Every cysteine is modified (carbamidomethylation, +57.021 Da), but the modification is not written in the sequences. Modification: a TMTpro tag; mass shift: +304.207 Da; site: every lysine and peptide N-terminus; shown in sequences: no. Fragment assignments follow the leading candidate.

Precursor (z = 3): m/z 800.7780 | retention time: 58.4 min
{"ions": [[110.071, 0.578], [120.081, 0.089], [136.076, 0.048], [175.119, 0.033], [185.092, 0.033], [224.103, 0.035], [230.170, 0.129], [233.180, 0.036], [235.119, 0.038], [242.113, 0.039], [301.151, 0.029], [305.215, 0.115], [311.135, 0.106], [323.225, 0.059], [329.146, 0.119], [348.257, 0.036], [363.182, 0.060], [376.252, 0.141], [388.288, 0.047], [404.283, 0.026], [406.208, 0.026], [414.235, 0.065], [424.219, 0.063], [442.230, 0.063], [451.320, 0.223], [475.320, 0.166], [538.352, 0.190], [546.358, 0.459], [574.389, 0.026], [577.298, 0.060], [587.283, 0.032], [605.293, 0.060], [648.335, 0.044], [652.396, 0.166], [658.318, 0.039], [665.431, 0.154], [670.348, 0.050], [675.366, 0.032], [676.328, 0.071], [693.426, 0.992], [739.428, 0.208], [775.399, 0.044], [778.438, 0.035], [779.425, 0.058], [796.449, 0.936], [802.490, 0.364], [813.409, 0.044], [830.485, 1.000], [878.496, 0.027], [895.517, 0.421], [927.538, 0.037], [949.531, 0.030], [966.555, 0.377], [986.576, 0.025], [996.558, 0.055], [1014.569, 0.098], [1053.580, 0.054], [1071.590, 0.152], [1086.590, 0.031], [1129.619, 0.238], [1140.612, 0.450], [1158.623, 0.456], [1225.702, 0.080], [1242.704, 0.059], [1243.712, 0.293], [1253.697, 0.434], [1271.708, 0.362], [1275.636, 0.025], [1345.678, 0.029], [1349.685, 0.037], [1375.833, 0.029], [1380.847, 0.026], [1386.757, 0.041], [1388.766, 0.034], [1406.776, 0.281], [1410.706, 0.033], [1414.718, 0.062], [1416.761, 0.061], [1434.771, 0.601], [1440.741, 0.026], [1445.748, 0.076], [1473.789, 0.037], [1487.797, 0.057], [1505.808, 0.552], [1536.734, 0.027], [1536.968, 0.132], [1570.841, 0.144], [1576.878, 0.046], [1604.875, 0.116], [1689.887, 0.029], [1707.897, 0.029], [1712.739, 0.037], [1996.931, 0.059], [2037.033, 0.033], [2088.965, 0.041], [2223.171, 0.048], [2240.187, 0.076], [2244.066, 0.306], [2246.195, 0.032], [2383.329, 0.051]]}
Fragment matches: imm(H) 110.071, imm(F) 120.081, imm(Y) 136.076, internal-PS 185.092, internal-PSG-H2O 224.103, internal-HP 235.119, internal-PSG 242.113, tag ion 305.215, internal-PSGS 329.146, a(1) 348.257, b(1) 376.252, internal-PSGSL 442.230, y(1) 451.320, b(2) 475.320, y(2) 538.352, b(3) 546.358, internal-PSGSLY 605.293, y(3) 652.396, a(4) 665.431, b(4) 693.426, y(4) 739.428, y(5)-H2O 778.438, y(5)-NH3 779.425, y(5) 796.449, a(5) 802.490, b(5) 830.485, y(6)-NH3 878.496, y(6) 895.517, b(6) 927.538, y(7)-NH3 949.531, y(7) 966.555, a(7) 986.576, b(7)-H2O 996.558, b(7) 1014.569, b(8)-H2O 1053.580, b(8) 1071.590, y(8) 1129.619, b(9)-H2O 1140.612, b(9) 1158.623, y(9) 1242.704, a(10) 1243.712, b(10)-H2O 1253.697, b(10) 1271.708, y(11) 1386.757, a(11) 1406.776, b(11)-H2O 1416.761, b(11) 1434.771, y(12) 1473.789, b(12)-H2O 1487.797, b(12) 1505.808, y(13) 1570.841, a(13) 1576.878, b(13) 1604.875, y(14)-H2O 1689.887, y(14) 1707.897
Match: AVAFHPSGSLYAVGSNSK (0.99)
Mods: only the fixed ones
Molecular formula: C96[13C]14H172N24[15N]4O31
Calculated monoisotopic mass: 2399.3094 Da
Precursor error: +1.1 ppm
Intensity explained: 83%
Backbone bonds with an ion: 17 of 17
From protein: WD repeat domain 47 (Wdr47, G3V9M3)
Measured neutral mass: 2399.312 Da
Order taken from the database: none

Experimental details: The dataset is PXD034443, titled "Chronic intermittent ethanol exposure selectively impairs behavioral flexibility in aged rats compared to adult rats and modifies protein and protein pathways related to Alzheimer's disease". Derived from Rattus norvegicus. The digest was prepared with trypsin. The instrument was Q Exactive HF.